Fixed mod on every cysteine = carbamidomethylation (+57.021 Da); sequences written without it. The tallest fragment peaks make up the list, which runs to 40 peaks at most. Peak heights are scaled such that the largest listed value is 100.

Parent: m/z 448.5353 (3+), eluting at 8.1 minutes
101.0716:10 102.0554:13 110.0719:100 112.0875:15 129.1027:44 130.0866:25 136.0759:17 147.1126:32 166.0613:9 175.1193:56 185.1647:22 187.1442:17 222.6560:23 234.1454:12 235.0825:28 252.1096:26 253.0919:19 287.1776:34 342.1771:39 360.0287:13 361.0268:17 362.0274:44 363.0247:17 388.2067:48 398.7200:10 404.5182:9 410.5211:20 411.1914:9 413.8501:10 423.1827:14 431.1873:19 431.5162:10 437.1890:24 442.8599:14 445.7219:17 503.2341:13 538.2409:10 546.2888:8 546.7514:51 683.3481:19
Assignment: NHSDDSDELRR
Assignment confidence: high
Modifications: none; Molecular formula: C51H82N20O23; Calculated mass: 1342.5862 Da; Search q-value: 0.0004; Precursor neutral mass: 1342.584 Da; Residues whose order the peaks leave open: S6-D7, L9-R10
Fragment ions: y1 at 175.12 | y3(2+) at 222.66 | y4(2+) at 287.18 | y6(2+) at 388.21 | y7(2+) at 445.72 | y8(2+) at 503.23 | y9(2+) at 546.75 | y10(3+) at 410.52 | b2 at 252.11 | y9-17(2+) at 538.24 | b2-17 at 235.08 | prec-17(3+) at 442.86 | immonium E at 102.06 | immonium H at 110.07 | immonium R-17 at 112.09

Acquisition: Protease used: trypsin. Fragmentation: HCD.